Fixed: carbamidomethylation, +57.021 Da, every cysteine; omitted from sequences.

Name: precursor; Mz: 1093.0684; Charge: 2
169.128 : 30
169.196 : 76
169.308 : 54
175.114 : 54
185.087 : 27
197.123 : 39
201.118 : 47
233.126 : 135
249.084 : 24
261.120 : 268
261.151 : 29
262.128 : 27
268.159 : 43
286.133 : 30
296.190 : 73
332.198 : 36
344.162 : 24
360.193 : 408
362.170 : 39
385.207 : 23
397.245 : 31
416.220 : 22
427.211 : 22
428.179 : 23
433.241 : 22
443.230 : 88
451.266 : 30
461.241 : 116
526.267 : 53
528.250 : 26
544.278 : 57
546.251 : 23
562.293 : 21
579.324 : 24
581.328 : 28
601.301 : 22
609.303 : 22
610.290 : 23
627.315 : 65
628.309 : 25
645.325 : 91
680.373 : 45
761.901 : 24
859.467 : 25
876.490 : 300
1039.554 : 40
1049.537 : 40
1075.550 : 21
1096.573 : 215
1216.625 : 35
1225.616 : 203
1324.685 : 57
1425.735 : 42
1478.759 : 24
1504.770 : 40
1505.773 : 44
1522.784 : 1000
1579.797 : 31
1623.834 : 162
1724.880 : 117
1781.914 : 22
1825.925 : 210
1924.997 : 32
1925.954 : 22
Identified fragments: y3 = 451.266, y4 = 579.324, y5 = 680.373, y7 = 876.490, y8 = 1039.554, y9 = 1096.573, y10 = 1225.616, y11 = 1324.685, y12 = 1425.735, y13 = 1522.784, y13^2 = 761.901, y14 = 1623.834, y15 = 1724.880, y16 = 1825.925, y17 = 1924.997, b3 = 360.193, b4 = 461.241, b5 = 562.293, y7-NH3 = 859.467, y13-H2O = 1504.770, b4-CH4SO = 397.245, b4-H2O = 443.230, b5-H2O = 544.278, b6-H2O = 645.325, a3 = 332.198, int. YP-CO = 233.126, int. YP = 261.120, y13-H2O 13C = 1505.773
Best hit: M(ox)LVTTTPTVEGYPVTQYLR
Estimated probability: 0.70
Other contenders: M(ox)IVTTTPTVEGYPVTQYLR [0.25]
Mass alone cannot separate the I and L versions.

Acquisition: Digestion enzyme: trypsin. The fragmentation method was HCD, and the measurements were made on Q Exactive Plus.